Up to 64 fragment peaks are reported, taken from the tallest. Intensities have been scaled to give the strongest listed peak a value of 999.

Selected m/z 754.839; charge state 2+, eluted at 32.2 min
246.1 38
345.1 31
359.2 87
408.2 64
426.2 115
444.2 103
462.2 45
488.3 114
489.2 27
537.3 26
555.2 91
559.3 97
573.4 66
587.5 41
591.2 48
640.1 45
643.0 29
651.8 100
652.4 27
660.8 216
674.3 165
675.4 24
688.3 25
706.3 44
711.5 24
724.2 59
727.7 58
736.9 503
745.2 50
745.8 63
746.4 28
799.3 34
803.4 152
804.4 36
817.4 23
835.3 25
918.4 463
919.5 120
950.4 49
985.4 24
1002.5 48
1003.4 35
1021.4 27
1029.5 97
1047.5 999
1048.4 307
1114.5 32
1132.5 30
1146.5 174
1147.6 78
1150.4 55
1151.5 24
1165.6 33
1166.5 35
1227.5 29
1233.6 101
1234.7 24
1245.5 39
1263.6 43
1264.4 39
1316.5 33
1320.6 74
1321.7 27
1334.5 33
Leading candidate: STSSVEDEDAELAR
Est. probability: 99%
Other possibilities: -
Elemental formula: C59H97N17O29
Theoretical neutral mass: 1507.6638 Da
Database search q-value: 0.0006
Species: Butyrivibrio fibrisolvens
Peak labels:
246.1 → y2
345.1 → b4-H2O
359.2 → y3
444.2 → b5-H2O
462.2 → b5
488.3 → y4
489.2 → y4 isotope
559.3 → y5
591.2 → b6
651.8 → y12-H2O^2+
660.8 → y12^2+
674.3 → y6
675.4 → y6 isotope
688.3 → b7-H2O
706.3 → b7
711.5 → y13^2+
745.8 → precursor-H2O^2+
803.4 → y7
804.4 → y7 isotope
817.4 → b8-H2O
835.3 → b8
918.4 → y8
919.5 → y8 isotope
950.4 → b9
1021.4 → b10
1029.5 → y9-H2O
1047.5 → y9
1048.4 → y9 isotope
1132.5 → b11-H2O
1146.5 → y10
1147.6 → y10 isotope
1150.4 → b11
1151.5 → b11 isotope
1233.6 → y11
1234.7 → y11 isotope
1245.5 → b12-H2O
1263.6 → b12
1264.4 → b12 isotope
1316.5 → b13-H2O
1320.6 → y12
1321.7 → y12 isotope
1334.5 → b13

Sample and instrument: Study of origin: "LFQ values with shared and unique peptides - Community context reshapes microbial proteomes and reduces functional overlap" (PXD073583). The sample: medium: YCFA medium. Digestion: trypsin. Peptide fragmentation: CID. MS2 resolution: low (0.5 m/z tolerance).